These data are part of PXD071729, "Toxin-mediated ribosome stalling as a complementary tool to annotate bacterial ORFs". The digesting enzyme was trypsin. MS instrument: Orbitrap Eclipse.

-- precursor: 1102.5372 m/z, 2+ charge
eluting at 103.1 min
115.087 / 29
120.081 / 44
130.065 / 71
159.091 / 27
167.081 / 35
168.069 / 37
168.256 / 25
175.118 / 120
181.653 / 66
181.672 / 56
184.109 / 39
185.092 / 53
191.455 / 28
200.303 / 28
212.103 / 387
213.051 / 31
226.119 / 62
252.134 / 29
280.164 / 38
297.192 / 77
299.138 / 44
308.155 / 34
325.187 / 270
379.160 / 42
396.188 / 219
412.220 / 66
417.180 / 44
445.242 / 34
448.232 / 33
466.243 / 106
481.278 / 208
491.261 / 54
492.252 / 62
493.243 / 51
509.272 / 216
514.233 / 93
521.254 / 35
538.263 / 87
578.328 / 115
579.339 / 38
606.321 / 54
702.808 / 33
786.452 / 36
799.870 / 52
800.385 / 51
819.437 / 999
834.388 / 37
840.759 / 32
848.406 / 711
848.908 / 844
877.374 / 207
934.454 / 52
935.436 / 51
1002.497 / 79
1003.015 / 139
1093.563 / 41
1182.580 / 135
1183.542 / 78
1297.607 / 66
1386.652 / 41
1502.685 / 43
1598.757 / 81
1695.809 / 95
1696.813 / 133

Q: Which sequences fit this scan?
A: PSPNLPPGFDFTDPAIYAER (high, 99%)

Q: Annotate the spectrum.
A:
mz,ion
120.081,Imm-F
167.081,b2-H2O
175.118,y1
184.109,internal PN-CO
185.092,b2
212.103,internal PN
252.134,internal PPG
325.187,internal PNL
379.160,b4-NH3
396.188,b4
412.220,internal SPNL
417.180,internal PGFD
445.242,internal PAIY
481.278,a5
491.261,b5-H2O
492.252,b5-NH3
509.272,b5
514.233,internal PPGFD
538.263,y4
578.328,a6
606.321,b6
799.870,y14++
819.437,y7
848.406,y15++
848.908,y15++ isotope
934.454,y8
1182.580,y10
1297.607,y11
1598.757,y14
1695.809,y15
1696.813,y15 isotope

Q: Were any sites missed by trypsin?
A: Missed sites: 0.